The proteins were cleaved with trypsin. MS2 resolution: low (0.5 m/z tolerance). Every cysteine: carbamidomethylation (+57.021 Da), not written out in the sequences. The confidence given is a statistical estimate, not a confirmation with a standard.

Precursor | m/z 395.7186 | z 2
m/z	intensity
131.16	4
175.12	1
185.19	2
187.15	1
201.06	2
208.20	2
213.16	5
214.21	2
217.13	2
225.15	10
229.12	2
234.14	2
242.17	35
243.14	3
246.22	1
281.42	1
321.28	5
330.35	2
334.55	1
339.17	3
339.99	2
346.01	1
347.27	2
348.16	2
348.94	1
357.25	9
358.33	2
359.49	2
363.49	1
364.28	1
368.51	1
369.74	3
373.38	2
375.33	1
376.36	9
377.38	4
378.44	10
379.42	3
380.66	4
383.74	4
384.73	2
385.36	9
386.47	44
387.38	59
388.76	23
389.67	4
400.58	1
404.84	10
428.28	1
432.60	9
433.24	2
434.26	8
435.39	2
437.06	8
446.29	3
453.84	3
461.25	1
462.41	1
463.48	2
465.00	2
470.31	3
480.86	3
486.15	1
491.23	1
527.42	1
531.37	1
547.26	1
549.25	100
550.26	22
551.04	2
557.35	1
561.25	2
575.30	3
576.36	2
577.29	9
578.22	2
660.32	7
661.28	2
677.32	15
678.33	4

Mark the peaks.
225.15 [b2-NH3]; 242.17 [b2]; 321.28 [y3]; 357.25 [b3]; 358.33 [b3 iso1]; 386.47 [prec-H2O++]; 434.26 [y4]; 435.39 [y4 iso1]; 470.31 [b4]; 549.25 [y5]; 550.26 [y5 iso1]; 660.32 [y6-NH3]; 661.28 [y6-NH3 iso1]; 677.32 [y6]; 678.33 [y6 iso1]

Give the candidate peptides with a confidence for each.
* LQDISSK, 0.98

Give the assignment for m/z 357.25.
At m/z 357.25: b3, corresponding to the first 3 residues (LQD), charge 1+.

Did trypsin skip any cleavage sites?
None.